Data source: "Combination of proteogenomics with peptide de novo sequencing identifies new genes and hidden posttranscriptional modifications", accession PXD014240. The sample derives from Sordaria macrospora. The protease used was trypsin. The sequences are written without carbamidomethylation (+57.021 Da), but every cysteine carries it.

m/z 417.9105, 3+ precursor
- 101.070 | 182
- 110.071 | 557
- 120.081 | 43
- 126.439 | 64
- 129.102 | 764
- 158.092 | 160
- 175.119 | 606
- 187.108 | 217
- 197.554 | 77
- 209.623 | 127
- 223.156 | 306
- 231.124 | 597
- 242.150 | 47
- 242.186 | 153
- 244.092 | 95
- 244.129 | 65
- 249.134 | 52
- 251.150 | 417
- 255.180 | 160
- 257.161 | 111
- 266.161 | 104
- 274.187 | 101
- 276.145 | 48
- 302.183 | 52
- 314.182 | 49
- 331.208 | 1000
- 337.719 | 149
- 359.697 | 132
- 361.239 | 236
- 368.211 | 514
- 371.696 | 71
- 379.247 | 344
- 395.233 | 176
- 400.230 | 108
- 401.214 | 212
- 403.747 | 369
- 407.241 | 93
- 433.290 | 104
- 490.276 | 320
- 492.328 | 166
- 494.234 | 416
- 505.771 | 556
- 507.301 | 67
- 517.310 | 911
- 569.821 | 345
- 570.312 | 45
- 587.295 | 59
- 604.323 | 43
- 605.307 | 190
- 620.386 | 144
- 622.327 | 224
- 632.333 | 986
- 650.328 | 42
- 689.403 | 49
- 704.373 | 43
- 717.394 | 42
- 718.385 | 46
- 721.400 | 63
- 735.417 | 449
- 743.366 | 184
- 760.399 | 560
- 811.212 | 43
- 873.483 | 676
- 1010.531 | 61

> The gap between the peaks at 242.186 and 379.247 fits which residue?
Observed 137.061, residue mass 137.059, matched to histidine (H).

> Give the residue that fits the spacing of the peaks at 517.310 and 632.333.
Peak-to-peak difference 115.023; matches aspartate (D), residue mass 115.027.

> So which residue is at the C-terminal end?
Arginine [R].

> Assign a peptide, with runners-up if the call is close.
IKHIQDVSGVR
P(correct): 0.99

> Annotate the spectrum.
m/z 101.070: imm(Q)
m/z 110.071: imm(H)
m/z 158.092: y1-17
m/z 175.119: y1
m/z 187.108: internal-VS
m/z 209.623: y4(2+)
m/z 223.156: internal-HI-28
m/z 242.150: internal-IQ
m/z 242.186: b2
m/z 244.092: internal-QD
m/z 244.129: internal-VSG
m/z 251.150: internal-HI
m/z 257.161: y2-17
m/z 266.161: internal-KH
m/z 274.187: y2
m/z 302.183: b5-17(2+)
m/z 314.182: y3-17
m/z 331.208: y3
m/z 359.697: b6-17(2+)
m/z 361.239: b3-18
m/z 368.211: b6(2+)
m/z 371.696: y7-18(2+)
m/z 379.247: b3
m/z 400.230: y4-18
m/z 401.214: y4-17
m/z 492.328: b4
m/z 494.234: internal-HIQD
m/z 505.771: y9(2+)
m/z 507.301: internal-KHIQ
m/z 517.310: y5
m/z 569.821: y10(2+)
m/z 620.386: b5
m/z 632.333: y6
m/z 717.394: b6-18
m/z 718.385: b6-17
m/z 735.417: b6
m/z 743.366: y7-17
m/z 760.399: y7
m/z 873.483: y8
m/z 1010.531: y9

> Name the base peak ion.
The m/z 331.208 peak is y3, meaning the last 3 residues (GVR), charge 1+.

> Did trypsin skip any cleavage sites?
Total missed: 1 (after K2).

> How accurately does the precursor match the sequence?
m/z calculated: 417.9104. Resulting error: +0.1 ppm.

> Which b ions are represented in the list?
b2, b3, b4, b5 and b6.